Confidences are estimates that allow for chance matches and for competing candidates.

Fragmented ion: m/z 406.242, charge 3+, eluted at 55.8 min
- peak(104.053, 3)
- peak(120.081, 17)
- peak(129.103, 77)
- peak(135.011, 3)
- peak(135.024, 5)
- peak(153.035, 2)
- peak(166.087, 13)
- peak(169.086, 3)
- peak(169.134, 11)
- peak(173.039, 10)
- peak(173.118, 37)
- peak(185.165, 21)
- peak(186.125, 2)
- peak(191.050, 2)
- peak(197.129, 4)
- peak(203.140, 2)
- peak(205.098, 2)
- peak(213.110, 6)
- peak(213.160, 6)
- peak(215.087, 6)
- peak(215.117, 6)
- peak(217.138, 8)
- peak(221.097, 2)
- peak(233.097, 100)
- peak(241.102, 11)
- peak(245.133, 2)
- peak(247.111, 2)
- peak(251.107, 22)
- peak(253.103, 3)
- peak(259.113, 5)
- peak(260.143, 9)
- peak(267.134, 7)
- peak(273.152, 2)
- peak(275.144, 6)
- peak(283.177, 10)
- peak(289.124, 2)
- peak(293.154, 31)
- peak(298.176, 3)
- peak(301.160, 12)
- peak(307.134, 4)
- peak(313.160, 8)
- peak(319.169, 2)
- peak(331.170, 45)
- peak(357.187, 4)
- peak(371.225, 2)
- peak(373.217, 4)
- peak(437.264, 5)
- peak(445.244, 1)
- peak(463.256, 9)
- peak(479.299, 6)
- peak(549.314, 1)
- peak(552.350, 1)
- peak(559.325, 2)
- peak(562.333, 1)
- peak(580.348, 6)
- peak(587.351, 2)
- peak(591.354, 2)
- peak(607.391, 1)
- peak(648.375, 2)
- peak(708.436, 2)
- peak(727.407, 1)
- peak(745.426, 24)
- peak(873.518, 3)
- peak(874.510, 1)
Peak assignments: y1 166.09, y2 267.13, y4 463.26, y5 591.35, y6 648.38, y7 745.43, y7++ 373.22, y8 873.52, y8++ 437.26, y10++ 559.33, b2 213.16, y4-H2O 445.24, a2 185.17, immonium M 104.05, immonium F 120.08
Possible identities:
* VLMKPGKPVTF	99%
PTMs: none; Formula: C58H97N13O13S; Explained intensity: 19%; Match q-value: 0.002; Measured neutral mass: 1215.704 Da; Peptide ends: one end was not made by the enzyme

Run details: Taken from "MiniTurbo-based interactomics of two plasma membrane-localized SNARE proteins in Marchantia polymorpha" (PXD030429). Organism of origin: Marchantia polymorpha. The protease used was trypsin. The spectra come from Q Exactive, and fragmentation was by HCD.